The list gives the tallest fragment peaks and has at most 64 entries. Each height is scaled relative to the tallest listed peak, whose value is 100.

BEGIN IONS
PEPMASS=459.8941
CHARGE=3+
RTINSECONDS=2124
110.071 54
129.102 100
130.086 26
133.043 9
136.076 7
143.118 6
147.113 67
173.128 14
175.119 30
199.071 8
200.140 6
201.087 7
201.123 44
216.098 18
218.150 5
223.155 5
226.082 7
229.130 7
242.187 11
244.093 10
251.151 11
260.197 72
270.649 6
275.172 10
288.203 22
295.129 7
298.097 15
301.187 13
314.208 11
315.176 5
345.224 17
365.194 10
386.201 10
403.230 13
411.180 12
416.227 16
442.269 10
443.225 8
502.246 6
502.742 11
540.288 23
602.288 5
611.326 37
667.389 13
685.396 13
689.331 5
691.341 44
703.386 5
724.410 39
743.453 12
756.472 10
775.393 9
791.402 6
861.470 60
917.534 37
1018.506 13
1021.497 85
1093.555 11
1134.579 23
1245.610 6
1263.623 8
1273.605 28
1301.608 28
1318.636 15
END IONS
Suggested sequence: NEIC[+57.0215]HLAHQGAK
Confidence in the match: 99%
Also possible: none found
Modified residues: carbamidomethylation on C4 | Elemental formula: C57H92N20O18S | Observed mass: 1376.660 Da | Termini: one end was not made by the enzyme | Residues whose order the peaks leave open: none
Peak labels:
  110.071 imm. H
  129.102 y1-H2O
  130.086 y1-NH3
  133.043 imm. C(cam)
  147.113 y1
  200.140 y2-H2O
  201.123 y2-NH3
  216.098 a2
  218.150 y2
  223.155 int. HL-CO
  226.082 b2-H2O
  244.093 b2
  251.151 int. HL
  270.649 y5++
  275.172 y3
  298.097 int. C[+57.0215]H
  386.201 y4-NH3
  403.230 y4
  411.180 b7-NH3++
  502.742 y9-NH3++
  540.288 y5
  611.326 y6
  724.410 y7
  861.470 y8
  1021.497 y9
  1134.579 y10
  1245.610 y11-H2O
  1263.623 y11

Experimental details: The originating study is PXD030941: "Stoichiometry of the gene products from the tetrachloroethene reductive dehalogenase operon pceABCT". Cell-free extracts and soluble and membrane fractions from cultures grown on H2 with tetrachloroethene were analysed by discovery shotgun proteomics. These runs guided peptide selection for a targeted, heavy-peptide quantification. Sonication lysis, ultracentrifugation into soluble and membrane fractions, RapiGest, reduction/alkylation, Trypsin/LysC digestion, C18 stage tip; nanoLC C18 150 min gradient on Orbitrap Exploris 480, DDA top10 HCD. enzyme=trypsin. Mass spectrometer used: Orbitrap Exploris 480.